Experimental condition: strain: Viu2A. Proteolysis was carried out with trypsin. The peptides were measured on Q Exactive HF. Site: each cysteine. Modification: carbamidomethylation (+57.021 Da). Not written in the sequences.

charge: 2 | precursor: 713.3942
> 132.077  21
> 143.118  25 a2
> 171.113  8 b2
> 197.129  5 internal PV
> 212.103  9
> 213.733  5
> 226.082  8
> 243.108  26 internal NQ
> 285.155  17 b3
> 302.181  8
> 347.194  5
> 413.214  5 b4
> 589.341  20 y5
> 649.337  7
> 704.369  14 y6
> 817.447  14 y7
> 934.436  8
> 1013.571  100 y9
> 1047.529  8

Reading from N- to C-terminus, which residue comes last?
Arginine, symbol R.

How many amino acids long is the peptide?
Its length is 13 residues.

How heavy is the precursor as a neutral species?
In daltons, 1424.774, from (m/z − 1.00728) × 2.

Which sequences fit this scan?
GINQPVLDKQTGR
P(correct): 0.99